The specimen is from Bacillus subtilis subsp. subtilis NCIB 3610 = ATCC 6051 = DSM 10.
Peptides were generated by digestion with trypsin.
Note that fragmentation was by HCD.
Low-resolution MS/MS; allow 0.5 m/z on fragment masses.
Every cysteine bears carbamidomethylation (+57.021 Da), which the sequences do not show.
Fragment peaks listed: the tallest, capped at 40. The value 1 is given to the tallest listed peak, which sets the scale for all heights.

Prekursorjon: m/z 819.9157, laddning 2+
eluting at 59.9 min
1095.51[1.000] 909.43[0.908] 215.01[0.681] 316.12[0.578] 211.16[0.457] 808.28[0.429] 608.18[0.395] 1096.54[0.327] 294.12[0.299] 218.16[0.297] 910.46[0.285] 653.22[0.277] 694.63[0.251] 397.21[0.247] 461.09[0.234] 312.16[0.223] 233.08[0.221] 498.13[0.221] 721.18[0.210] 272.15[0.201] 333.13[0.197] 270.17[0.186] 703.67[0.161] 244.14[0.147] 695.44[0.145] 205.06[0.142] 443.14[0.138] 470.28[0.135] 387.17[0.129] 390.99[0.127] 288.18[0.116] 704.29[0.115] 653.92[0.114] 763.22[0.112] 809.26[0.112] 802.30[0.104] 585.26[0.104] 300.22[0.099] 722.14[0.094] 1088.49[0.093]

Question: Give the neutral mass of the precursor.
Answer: Using (m/z − 1.00728) × 2, the mass is 1637.817 Da.

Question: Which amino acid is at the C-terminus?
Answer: Residue: lysine (K).

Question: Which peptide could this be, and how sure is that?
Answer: {"MTTPLWTSLFQDAK": "very high"}

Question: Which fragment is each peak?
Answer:
m/z 205.06: a2
m/z 215.01: b2-18
m/z 218.16: y2
m/z 233.08: b2
m/z 316.12: b3-18
m/z 333.13: y3
m/z 443.14: y4-18
m/z 461.09: y4
m/z 608.18: y5
m/z 653.22: y11^2+
m/z 704.29: y6-17 or y12^2+
m/z 808.28: y7
m/z 809.26: y7 iso1
m/z 909.43: y8
m/z 910.46: y8 iso1
m/z 1095.51: y9
m/z 1096.54: y9 iso1

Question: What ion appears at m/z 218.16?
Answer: The identity of the m/z 218.16 peak is y2: the last 2 residues (AK), charge 1+.

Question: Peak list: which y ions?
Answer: y2, y3, y4, y5, y7, y8, y9 and y11.